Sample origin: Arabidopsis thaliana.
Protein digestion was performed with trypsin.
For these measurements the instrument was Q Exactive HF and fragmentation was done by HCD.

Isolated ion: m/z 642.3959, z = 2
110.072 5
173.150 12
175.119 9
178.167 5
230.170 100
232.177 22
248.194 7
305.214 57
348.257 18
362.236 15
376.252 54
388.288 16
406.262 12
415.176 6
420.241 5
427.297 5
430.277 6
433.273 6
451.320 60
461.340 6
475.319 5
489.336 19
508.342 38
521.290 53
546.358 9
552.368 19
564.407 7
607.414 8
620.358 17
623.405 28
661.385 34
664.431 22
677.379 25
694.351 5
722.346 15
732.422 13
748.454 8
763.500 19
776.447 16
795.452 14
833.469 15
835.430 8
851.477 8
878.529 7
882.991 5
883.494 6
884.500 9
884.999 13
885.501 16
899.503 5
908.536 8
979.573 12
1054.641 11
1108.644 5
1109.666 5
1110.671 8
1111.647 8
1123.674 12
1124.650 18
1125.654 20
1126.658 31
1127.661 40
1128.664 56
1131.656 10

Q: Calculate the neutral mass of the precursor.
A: 1282.777 Da, from (m/z − 1.00728) × 2.

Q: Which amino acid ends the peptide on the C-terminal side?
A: Lysine (K).

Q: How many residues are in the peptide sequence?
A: Length: 7 residues.

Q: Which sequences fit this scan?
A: (+304.21)-TDVGVGK(+304.21)
Estimated probability: 99%
Next best: none

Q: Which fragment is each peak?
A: 305.21 (tag ion) | 406.26 (b1) | 451.32 (y1) | 508.34 (y2) | 521.29 (b2) | 607.41 (y3) | 620.36 (b3) | 664.43 (y4) | 677.38 (b4) | 748.45 (a5) | 763.50 (y5) | 776.45 (b5) | 833.47 (b6) | 878.53 (y6)